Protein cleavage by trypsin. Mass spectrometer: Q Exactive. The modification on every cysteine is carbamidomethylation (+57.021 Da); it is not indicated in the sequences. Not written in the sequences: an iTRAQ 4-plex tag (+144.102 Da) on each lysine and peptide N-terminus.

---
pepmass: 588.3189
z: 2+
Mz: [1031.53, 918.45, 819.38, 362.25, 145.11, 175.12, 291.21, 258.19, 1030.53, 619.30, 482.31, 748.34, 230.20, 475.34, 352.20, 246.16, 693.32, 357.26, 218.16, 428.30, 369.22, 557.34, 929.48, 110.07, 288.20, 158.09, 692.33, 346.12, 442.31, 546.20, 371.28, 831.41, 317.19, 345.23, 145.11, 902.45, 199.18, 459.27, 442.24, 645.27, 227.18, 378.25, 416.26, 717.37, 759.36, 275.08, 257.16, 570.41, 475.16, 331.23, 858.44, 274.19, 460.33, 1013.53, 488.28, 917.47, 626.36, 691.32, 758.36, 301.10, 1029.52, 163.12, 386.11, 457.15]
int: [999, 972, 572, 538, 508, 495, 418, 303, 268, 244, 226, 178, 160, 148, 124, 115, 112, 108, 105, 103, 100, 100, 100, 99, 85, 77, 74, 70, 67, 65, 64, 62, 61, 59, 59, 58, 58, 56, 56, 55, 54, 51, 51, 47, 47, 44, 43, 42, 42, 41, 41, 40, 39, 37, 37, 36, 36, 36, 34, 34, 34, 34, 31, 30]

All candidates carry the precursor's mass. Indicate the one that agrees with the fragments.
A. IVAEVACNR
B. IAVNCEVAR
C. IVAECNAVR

Result: C, IVAECNAVR.

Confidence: very high
Assignments: [(145.11, "tag ion"), (158.09, "y1-NH3"), (175.12, "y1"), (230.20, "a1"), (257.16, "y2-NH3"), (258.19, "b1"), (274.19, "y2"), (275.08, "internal-CN"), (345.23, "y3"), (346.12, "internal-CNA"), (357.26, "b2"), (428.30, "b3"), (442.24, "y4-NH3"), (459.27, "y4"), (475.16, "internal-AECN"), (557.34, "b4"), (619.30, "y5"), (717.37, "b5"), (748.34, "y6"), (819.38, "y7"), (831.41, "b6"), (902.45, "b7"), (918.45, "y8")]